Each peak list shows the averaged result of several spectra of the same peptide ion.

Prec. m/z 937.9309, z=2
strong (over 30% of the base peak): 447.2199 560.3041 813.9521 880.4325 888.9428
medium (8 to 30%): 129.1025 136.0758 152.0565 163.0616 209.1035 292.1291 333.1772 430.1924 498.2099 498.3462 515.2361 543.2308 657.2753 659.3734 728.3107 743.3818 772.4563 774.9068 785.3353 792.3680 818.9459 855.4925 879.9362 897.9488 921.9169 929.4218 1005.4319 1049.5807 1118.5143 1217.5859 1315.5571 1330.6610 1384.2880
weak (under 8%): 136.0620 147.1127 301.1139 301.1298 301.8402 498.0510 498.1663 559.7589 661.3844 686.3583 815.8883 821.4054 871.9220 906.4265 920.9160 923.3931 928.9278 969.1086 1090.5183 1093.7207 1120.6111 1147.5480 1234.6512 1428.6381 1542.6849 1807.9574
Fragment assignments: 129.1025 [y1-H2O+]; 136.0758 [imm Y]; 147.1127 [y1+]; 292.1291 [b2+]; 301.1139 [NGE internal]; 333.1772 [y3+]; 430.1924 [y4-NH3+]; 447.2199 [y4+]; 515.2361 [a5+]; 543.2308 [b5+]; 560.3041 [y5+]; 657.2753 [b6+]; 659.3734 [y6+]; 728.3107 [b7+]; 772.4563 [y7+]; 785.3353 [b8+]; 792.3680 [y15++]; 855.4925 [y8-H2O+]; 888.9428 [prec-H3PO4++]; 928.9278 [prec-H2O++]; 929.4218 [prec-NH3++]; 1147.5480 [y10+]; 1315.5571 [b12+]; 1428.6381 [b13+]; 1542.6849 [b14+]
Candidate: YQGGHNAGH[Phospho]TLVINGEK
How sure: secure
PTMs: phosphorylation on H9
Elemental formula: C77H120N25O28P
Theoretical neutral mass: 1873.8472 Da
Share of listed intensity explained: 45%
Backbone bonds with an ion: 11 of 16
Source protein: Adenylosuccinate synthetase (purA, P0A7D4)
Position in protein: 34-50
Protein's organism: Escherichia coli
Residues the ladder does not order: Y1-Q2, G3-H5, H9-T10, G15-E16

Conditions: Sample species: Escherichia coli. The fragmentation method was HCD.